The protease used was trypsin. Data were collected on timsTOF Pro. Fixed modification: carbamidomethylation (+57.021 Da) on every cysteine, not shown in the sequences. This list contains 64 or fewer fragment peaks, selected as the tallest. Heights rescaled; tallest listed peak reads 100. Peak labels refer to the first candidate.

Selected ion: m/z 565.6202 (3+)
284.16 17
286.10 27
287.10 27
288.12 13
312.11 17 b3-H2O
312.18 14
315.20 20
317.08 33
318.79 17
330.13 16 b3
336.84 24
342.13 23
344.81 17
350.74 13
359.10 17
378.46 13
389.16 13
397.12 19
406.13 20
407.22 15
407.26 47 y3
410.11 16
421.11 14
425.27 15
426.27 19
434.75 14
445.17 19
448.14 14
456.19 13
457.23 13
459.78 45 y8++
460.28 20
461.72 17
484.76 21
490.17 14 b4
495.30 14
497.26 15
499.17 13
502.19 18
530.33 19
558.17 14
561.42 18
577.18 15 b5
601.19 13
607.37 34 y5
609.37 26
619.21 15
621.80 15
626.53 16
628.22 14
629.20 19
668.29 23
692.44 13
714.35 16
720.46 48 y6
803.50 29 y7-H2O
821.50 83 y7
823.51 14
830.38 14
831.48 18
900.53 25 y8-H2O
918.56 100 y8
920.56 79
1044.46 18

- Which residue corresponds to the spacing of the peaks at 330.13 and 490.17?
  Gap 160.04: cysteine (C) with carbamidomethylation, residue mass 160.03.

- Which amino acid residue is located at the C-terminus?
  That is lysine (K).

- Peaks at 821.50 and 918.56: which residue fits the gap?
  A residue mass of 97.05, that of proline (P), matches the observed gap of 97.06.

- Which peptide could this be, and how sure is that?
  1. AEECSSIPTLLSLFK	0.99

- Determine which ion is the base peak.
  m/z 918.56 is assigned as y8, that is, the last 8 residues (PTLLSLFK), charge 1+.